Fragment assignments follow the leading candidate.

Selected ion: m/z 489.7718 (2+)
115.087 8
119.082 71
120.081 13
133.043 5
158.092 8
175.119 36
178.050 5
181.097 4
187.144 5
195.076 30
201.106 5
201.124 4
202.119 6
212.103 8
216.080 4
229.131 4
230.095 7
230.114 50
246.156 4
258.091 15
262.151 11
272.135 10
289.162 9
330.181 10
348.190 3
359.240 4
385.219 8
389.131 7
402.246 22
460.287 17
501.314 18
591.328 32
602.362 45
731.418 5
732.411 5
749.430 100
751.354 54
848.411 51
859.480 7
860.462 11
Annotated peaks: 175.119 = y1 +R, 289.162 = y2 +N, 402.246 = y3 +L, 501.314 = y4 +V, 602.362 = y5 +T, 749.430 = y6 +F, 230.114 = b2 +TQ, 158.092 = y1-NH3, 272.135 = y2-NH3, 385.219 = y3-NH3, 731.418 = y6-H2O, 732.411 = y6-NH3, 859.480 = y7-H2O, 860.462 = y7-NH3, 212.103 = b2-H2O, 202.119 = a2, 201.124 = int TV, 330.181 = int FTV-H2O, 348.190 = int FTV, 120.081 = imm. F
Peptide: TQFTVLNR
Conf.: 99%
Runners-up: none in contention
Modified residues: none
Elemental formula: C43H71N13O13
Calculated mass: 977.5294 Da
Mass error: -0.4 ppm
Share of listed intensity explained: 53%
Bonds covered: 6 of 7
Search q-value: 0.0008
Stretches of unproven order: T1-Q2

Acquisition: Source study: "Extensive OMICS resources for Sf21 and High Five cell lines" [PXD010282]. Species listed for the study: Spodoptera frugiperda and Trichoplusia ni. Sample details: strain: Sf21; material: cells; extract: tryptic peptides, high pH reversed-phase prefractionated; method: MaxQuant Andromeda peak list, HCD FTMS. The sample was digested using trypsin. Peaks come from MaxQuant's processed lists, in which most multiply charged fragments are given as 1+.